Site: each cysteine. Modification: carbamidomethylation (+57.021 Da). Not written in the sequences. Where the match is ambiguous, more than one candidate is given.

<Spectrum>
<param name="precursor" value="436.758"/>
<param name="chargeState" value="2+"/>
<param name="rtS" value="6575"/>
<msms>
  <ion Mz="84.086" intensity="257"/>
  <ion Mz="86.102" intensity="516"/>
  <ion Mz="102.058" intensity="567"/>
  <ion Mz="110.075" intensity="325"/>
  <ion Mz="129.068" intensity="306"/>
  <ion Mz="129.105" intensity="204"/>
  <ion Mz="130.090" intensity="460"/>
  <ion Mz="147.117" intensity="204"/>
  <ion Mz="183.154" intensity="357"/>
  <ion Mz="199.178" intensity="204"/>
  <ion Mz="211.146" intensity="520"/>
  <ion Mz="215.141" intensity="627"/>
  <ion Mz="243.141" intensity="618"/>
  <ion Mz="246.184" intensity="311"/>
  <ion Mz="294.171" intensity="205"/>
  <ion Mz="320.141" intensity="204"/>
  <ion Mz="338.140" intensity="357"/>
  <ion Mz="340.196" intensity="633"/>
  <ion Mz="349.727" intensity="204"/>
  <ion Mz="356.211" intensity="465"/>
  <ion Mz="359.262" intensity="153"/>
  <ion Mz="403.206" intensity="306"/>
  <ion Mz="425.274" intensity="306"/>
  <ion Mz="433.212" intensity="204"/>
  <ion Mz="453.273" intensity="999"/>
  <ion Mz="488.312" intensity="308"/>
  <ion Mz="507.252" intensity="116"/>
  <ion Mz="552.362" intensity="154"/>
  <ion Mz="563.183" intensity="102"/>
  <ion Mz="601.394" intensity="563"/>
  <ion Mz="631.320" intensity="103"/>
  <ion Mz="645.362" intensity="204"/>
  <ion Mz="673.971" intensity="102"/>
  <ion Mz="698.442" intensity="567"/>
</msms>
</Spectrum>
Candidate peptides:
1. SSPLELVK [99%]
Calculated monoisotopic mass: 871.5015 Da
Backbone bonds with an ion: 5 of 7
Assigned peaks: y2 at 246.184, y6^2 at 349.727, y3 at 359.262, y4 at 488.312, y5 at 601.394, y6 at 698.442

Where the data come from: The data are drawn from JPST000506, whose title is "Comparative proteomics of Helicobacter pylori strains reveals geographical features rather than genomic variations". Conditions of this sample: organism: Helicobacter pylori. Enzyme used for proteolysis: trypsin.